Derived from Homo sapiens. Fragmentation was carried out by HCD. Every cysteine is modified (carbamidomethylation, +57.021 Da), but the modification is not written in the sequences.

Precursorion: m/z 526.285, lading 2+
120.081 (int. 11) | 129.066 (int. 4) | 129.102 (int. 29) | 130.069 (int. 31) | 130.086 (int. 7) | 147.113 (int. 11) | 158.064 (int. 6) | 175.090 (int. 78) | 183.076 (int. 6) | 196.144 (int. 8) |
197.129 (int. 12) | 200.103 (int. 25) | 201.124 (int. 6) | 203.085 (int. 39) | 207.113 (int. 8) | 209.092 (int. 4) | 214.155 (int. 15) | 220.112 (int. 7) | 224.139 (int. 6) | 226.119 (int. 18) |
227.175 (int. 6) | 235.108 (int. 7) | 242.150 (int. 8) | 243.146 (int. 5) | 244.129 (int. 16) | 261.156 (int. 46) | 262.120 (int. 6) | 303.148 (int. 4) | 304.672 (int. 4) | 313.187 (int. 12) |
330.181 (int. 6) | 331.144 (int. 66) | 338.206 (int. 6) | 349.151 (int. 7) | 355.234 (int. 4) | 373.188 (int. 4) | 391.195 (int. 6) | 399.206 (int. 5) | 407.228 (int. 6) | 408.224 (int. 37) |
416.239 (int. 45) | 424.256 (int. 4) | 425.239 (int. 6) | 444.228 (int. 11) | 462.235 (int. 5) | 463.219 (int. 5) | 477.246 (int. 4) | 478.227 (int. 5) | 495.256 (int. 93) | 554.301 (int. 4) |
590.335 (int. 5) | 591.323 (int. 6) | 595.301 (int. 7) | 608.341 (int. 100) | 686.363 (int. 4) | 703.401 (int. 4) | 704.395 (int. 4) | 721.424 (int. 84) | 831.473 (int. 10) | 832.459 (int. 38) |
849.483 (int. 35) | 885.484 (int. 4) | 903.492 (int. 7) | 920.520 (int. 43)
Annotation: 147.113: y1 +K | 261.156: y2 +N | 408.224: y3 +F | 495.256: y4 +S | 608.341: y5 +L | 304.672: y5++ | 721.424: y6 +I | 849.483: y7 +Q | 920.520: y8 +A | 203.085: b2 +MA | 331.144: b3 +Q | 444.228: b4 +I | 129.102: y1-H2O | 130.086: y1-NH3 | 243.146: y2-H2O | 244.129: y2-NH3 | 391.195: y3-NH3 | 477.246: y4-H2O | 478.227: y4-NH3 | 590.335: y5-H2O | 704.395: y6-NH3 | 831.473: y7-H2O | 832.459: y7-NH3 | 416.239: y7-H2O++ | 903.492: y8-NH3 | 175.090: a2 | 303.148: a3 | 200.103: AQ internal | 201.124: LS internal | 207.113: SF-CO internal | 214.155: QI-CO internal | 227.175: IL internal | 235.108: SF internal | 242.150: QI internal | 262.120: FN internal | 313.187: AQI internal | 349.151: SFN internal | 355.234: QIL internal | 462.235: LSFN internal | 120.081: F immonium
Likeliest peptide: MAQILSFNK (99%)
Elemental formula: C47H78N12O13S; Intensity explained: 85%; Bonds covered: 8 of 8; Protein: Serpin B6 (SERPINB6, P35237); Location: 53-61